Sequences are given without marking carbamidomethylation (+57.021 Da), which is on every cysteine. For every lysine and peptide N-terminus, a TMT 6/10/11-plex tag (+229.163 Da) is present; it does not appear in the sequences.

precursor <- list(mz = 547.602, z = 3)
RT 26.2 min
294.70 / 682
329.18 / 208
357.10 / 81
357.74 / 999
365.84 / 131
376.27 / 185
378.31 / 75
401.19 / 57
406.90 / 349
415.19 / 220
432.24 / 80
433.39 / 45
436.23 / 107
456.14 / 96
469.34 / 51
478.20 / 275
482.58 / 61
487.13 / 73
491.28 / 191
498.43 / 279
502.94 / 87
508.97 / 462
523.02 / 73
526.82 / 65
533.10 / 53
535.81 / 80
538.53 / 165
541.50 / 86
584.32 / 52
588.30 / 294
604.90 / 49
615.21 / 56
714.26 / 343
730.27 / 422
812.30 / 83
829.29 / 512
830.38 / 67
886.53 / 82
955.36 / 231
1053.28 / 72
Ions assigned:
376.27,y1 +K
491.28,y2 +D
588.30,y3 +P
294.70,y3(2+)
378.31,y4(2+) +S(ph)
812.30,y5 +G
406.90,y5(2+)
456.14,y6(2+) +V
487.13,b2 +EQ
615.21,b3 +Q
730.27,b4 +D
365.84,b4(2+)
829.29,b5 +V
415.19,b5(2+)
886.53,b6 +G
1053.28,b7 +S(ph)
329.18,y4-H3PO4(2+)
357.74,y5-H3PO4(2+)
469.34,b2-H2O
955.36,b7-H3PO4
478.20,b7-H3PO4(2+)
526.82,b8-H3PO4(2+)
584.32,b9-H3PO4(2+)
541.50,precursor-H2O(3+)
830.38,b5 isotope
First choice: EQQDVGS(ph)PDK [0.99]
Molecular formula: C60[13C]8H112N15[15N]2O27P; Calculated mass: 1639.7860 Da; Matched intensity: 73%; Protein match: Serine/threonine-protein kinase WNK2 (WNK2, Q9Y3S1); Taxon: Homo sapiens; Order taken from the database: E1-Q2

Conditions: The biological source of the sample is Homo sapiens. Sample conditions: strain: HEK293T; material: cells; extract: phosphopeptide enrichment (Fe-NTA); fraction: 1. Digestion of the proteins employed trypsin. Measured on Orbitrap Fusion Lumos (CID). Fragment tolerance: 0.5 m/z.